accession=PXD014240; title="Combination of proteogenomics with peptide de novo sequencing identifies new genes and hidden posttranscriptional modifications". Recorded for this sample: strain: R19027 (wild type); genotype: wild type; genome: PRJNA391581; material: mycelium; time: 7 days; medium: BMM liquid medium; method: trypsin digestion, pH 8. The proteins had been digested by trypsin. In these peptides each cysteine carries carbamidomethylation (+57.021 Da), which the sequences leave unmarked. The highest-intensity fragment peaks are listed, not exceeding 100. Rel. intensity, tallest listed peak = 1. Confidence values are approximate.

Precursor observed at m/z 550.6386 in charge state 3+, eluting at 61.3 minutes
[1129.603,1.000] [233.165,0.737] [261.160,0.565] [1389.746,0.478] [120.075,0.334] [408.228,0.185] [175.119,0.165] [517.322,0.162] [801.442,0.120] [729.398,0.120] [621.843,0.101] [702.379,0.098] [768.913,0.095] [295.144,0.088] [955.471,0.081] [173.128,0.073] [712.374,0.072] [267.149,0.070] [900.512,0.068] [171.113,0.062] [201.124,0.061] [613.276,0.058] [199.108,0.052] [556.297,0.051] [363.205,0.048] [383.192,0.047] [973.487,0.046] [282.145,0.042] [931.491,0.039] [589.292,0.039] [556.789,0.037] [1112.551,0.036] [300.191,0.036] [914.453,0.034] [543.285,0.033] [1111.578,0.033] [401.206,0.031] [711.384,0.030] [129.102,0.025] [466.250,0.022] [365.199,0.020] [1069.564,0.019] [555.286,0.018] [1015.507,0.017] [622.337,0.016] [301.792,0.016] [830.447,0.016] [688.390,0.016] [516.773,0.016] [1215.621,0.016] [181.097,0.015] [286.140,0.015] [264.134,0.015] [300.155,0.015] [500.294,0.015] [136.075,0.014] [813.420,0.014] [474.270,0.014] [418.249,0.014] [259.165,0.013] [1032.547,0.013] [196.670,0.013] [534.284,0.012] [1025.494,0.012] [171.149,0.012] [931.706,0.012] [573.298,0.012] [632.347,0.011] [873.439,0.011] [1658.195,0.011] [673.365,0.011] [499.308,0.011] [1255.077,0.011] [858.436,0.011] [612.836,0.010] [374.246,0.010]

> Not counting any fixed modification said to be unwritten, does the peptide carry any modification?
No.

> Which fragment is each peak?
175.119 -> y1 +R, 418.249 -> y3 +SR, 517.322 -> y4 +V, 259.165 -> y4²⁺, 632.347 -> y5 +D, 729.398 -> y6 +P, 365.199 -> y6²⁺, 830.447 -> y7 +T, 931.491 -> y8 +T, 466.250 -> y8²⁺, 1032.547 -> y9 +T, 516.773 -> y9²⁺, 1129.603 -> y10 +P, 621.843 -> y11²⁺ +L, 1389.746 -> y12 +F, 768.913 -> y13²⁺ +F, 261.160 -> b2 +IF, 408.228 -> b3 +F, 499.308 -> y4-H2O, 500.294 -> y4-NH3, 711.384 -> y6-H2O, 712.374 -> y6-NH3, 813.420 -> y7-NH3, 1015.507 -> y9-NH3, 1111.578 -> y10-H2O, 556.297 -> y10-H2O²⁺, 556.789 -> y10-NH3²⁺, 612.836 -> y11-H2O²⁺, 233.165 -> a2, 171.113 -> PT-CO internal, 181.097 -> PT-H2O internal, 199.108 -> PT internal, 267.149 -> FF-CO internal, 282.145 -> PTT-H2O internal, 295.144 -> FF internal, 300.155 -> PTT internal, 555.286 -> PDVSR internal

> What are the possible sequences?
{"IFFLPTTTPDVSRR": "high, 99%"}

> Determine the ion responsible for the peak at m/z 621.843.
mz=621.843; ion=y11²⁺; description=the last 11 residues (LPTTTPDVSRR), charge 2+

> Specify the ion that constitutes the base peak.
Identity of m/z 1129.603: y10 - the last 10 residues (PTTTPDVSRR), charge 1+.